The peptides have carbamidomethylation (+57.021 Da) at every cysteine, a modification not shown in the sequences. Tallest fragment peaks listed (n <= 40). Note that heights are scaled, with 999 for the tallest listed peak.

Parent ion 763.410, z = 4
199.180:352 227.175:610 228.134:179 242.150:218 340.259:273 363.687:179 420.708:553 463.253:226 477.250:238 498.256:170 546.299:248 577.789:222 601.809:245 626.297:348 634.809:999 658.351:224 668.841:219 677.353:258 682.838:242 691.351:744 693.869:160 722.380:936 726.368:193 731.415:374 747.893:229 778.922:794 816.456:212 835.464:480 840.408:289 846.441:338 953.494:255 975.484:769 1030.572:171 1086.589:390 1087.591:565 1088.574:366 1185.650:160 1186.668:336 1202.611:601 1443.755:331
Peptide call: FRGHLDNISNNLLIGAINIEN[+0.9840]GKANSVR [firm, 99%]
Modifications: deamidation on N21 | Elemental formula: C131H216N42O42 | Explained intensity: 83% | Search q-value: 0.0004 | Source protein: Aconitate hydratase, mitochondrial (ACO2, Q99798) | Protein positions: 606-633 | Protein's organism: Homo sapiens | Precursor neutral mass: 3049.611 Da
Peaks accounted for:
* 634.809 = b11++
* 722.380 = y14++
* 778.922 = y15++
* 975.484 = y9
* 691.351 = b12++
* 227.175 = internal-LL
* 1202.611 = y11
* 420.708 = b7++
* 835.464 = y16++
* 731.415 = y7
* 1088.574 = y10
* 199.180 = internal-LL-CO
* 626.297 = b11-NH3++
* 846.441 = y8
* 1443.755 = y14
* 840.408 = b7
* 340.259 = internal-LLI
* 953.494 = b8
* 546.299 = y5
* 601.809 = y11++
* 682.838 = b12-NH3++
* 477.250 = b8++
* 747.893 = b13++
* 658.351 = y12++
* 577.789 = b10++
* 242.150 = internal-IGA
* 726.368 = b6
* 363.687 = b6++
* 228.134 = internal-NI
* 498.256 = b4
* 693.869 = y13++

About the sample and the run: Biological source: Homo sapiens. The sample: material: right atrium biopsy; clinical group: mitral valve regurgitation; fraction: 6. The protease here was trypsin. Spectra were acquired by HCD fragmentation; the instrument was Q Exactive.